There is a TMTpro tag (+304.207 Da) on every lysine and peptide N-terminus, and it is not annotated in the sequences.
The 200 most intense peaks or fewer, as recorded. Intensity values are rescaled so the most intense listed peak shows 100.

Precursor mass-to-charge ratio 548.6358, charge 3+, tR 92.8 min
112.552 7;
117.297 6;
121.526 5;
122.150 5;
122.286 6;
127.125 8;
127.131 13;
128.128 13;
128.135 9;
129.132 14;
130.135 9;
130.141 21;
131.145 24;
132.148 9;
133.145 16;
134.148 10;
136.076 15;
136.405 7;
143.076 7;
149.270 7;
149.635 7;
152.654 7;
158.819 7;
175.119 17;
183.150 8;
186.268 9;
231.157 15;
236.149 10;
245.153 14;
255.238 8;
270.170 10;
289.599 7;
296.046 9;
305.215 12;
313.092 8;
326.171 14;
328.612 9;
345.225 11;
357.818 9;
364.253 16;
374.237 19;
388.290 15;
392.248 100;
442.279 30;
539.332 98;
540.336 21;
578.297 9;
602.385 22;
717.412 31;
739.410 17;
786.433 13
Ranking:
- SPLDSTAEPPAVR, 99%
Chemical formula: C65[13C]7H119N17[15N]2O24
Calculated monoisotopic mass: 1642.8851 Da
Mass error: +0.3 ppm
Share of listed intensity explained: 70%
Bond coverage: 8 of 12
Source protein: SEC24 homolog C, COPII coat complex component (Sec24c, G3X972)
Residues: 959-971
Precursor neutral mass: 1642.886 Da
Fragment matches:
127.13 tag reporter
127.13 tag reporter
128.13 tag reporter
128.14 tag reporter
129.13 tag reporter
130.14 tag reporter
130.14 tag reporter
131.15 tag reporter
132.15 tag reporter
133.15 tag reporter
134.15 tag reporter
175.12 y1
270.17 y5^2
305.22 whole tag
326.17 PLD internal
345.23 y3
364.25 a1
392.25 b1
442.28 y4
539.33 y5
540.34 y5 iso1
602.39 b3
717.41 b4
739.41 y7
786.43 b5-H2O

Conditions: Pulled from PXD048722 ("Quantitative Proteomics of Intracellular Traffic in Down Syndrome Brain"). The specimen is from Mus musculus. Recorded for this sample: strain: Ts65Dn x B6C3F1 offspring; material: cerebral cortex synaptic fraction; extract: Triton-insoluble synaptic fraction. Protease for the digest: trypsin. The mass spectrometer used for acquisition was Orbitrap Fusion.